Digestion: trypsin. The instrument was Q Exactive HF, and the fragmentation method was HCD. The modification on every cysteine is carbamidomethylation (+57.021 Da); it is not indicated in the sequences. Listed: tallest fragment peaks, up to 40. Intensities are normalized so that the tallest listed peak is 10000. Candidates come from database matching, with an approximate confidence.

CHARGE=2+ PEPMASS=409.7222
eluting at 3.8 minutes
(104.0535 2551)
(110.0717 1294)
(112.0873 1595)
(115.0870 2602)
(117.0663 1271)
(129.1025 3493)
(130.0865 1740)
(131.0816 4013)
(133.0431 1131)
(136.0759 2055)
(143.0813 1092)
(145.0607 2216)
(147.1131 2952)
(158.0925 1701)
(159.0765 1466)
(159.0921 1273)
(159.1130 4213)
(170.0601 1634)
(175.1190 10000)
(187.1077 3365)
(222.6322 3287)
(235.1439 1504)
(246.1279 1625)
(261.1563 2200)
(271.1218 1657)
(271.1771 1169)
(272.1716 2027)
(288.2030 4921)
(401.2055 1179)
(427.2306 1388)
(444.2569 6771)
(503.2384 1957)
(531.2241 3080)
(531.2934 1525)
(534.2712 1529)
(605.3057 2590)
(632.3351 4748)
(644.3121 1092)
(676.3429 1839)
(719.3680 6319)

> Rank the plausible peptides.
* VSSTPATR 95%

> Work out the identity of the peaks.
175.1190 (y1), 444.2569 (y4), 222.6322 (y4++), 632.3351 (y6), 719.3680 (y7), 187.1077 (b2), 158.0925 (y1-NH3), 427.2306 (y4-NH3), 159.1130 (a2), 401.2055 (precursor-NH3++), 112.0873 (immonium R-NH3)

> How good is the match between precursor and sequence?
Computed m/z 409.7220, giving +0.6 ppm error.